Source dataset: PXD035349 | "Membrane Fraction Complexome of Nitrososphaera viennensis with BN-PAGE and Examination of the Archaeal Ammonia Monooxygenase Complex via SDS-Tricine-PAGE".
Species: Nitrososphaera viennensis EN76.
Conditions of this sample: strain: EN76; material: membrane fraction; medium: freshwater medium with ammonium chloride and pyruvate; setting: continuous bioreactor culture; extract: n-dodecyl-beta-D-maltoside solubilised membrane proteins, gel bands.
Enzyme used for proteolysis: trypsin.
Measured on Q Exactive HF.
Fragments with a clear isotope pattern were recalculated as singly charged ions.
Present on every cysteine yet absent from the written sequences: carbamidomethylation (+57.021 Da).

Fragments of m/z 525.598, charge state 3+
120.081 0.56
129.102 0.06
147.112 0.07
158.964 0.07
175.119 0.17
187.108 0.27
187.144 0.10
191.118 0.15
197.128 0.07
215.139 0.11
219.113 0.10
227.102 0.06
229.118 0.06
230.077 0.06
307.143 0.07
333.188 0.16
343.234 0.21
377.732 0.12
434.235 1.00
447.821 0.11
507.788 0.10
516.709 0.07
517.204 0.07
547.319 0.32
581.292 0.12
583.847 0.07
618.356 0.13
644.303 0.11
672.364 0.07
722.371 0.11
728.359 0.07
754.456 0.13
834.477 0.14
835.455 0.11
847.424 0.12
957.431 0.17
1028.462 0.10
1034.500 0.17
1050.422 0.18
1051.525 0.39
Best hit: SPEPLGFGGDAITSAR (99%)
Modified residues: none
Formula: C68H107N19O24
Theoretical neutral mass: 1573.7736 Da
Cleavages seen: 7 of 15
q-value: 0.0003
Source protein: Major facilitator superfamily transporter (NVIE_014470, A0A060HJI2)
Position in protein: 313-328
Assignments:
F immonium	120.081
y1+	175.119
int. IT-CO	187.144
int. IT-H2O	197.128
int. IT	215.139
int. PE	227.102
int. GGD	230.077
y3+	333.188
y4+	434.235
y5+	547.319
b6+	581.292
y6+	618.356
b7+	728.359
y9+	847.424
b10+	957.431
b11+	1028.462